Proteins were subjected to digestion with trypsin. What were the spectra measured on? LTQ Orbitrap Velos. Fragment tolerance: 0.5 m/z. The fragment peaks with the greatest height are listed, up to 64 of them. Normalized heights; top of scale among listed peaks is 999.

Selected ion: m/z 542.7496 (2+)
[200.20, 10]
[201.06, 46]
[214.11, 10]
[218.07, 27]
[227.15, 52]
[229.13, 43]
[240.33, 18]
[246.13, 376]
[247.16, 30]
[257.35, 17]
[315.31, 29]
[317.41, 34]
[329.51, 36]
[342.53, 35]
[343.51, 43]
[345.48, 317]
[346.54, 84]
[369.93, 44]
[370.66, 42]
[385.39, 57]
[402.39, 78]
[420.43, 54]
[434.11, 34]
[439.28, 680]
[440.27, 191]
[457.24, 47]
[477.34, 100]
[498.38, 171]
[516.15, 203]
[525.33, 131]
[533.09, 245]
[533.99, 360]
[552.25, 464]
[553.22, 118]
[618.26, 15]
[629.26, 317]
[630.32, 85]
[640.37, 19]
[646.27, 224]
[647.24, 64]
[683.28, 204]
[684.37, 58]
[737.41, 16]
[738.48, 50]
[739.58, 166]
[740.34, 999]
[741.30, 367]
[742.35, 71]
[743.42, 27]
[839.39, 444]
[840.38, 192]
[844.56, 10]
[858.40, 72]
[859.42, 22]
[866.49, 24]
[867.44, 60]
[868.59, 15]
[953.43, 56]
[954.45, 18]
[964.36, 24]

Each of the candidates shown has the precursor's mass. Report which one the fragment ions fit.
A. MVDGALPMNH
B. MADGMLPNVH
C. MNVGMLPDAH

MNVGMLPDAH, choice C. Matched b and y ions per candidate: 7 for A, 2 for B and 18 for C.

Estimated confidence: 99%
Ions assigned:
218.07 → a(2)
227.15 → y(2)
229.13 → b(2)-NH3
246.13 → b(2)
370.66 → y(7)++
439.28 → y(4)
440.27 → y(4) isotope
477.34 → y(9)++
516.15 → b(5)-NH3
533.09 → b(5)
533.99 → precursor-H2O++
552.25 → y(5)
553.22 → y(5) isotope
629.26 → b(6)-NH3
630.32 → b(6)-NH3 isotope
646.27 → b(6)
647.24 → b(6) isotope
683.28 → y(6)
684.37 → y(6) isotope
740.34 → y(7)
741.30 → y(7) isotope
839.39 → y(8)
858.40 → b(8)
859.42 → b(8) isotope
953.43 → y(9)
954.45 → y(9) isotope